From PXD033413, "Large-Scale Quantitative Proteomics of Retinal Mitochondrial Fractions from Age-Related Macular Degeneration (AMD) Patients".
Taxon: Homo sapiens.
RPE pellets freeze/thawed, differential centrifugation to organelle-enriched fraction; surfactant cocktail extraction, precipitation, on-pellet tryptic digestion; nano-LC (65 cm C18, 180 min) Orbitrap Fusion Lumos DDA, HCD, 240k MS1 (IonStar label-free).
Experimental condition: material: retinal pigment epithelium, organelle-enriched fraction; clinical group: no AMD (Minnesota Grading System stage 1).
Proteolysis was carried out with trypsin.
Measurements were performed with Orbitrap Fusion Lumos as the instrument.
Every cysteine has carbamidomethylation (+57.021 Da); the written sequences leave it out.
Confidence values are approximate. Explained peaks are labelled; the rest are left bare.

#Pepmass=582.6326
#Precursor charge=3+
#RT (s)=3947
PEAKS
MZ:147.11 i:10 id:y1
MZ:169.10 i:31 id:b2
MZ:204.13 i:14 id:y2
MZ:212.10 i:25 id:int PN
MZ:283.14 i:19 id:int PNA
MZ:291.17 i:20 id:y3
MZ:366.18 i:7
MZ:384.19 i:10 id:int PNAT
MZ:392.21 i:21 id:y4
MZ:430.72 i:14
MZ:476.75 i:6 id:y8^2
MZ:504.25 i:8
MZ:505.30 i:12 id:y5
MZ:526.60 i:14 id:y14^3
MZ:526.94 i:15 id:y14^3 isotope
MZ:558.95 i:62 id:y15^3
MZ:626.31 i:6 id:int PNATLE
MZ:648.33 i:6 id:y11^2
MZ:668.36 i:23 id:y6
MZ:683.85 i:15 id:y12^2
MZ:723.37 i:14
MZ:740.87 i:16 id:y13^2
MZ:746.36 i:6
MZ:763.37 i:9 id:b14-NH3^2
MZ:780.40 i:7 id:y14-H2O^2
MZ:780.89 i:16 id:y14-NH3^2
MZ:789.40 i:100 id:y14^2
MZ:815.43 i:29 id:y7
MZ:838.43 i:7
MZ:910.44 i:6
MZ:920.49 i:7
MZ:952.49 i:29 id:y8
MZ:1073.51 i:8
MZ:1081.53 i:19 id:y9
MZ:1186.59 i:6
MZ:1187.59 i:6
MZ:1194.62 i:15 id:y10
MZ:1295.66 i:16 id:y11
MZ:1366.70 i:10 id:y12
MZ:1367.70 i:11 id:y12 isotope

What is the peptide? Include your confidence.
APPNATLEHFYLTSGK (99%)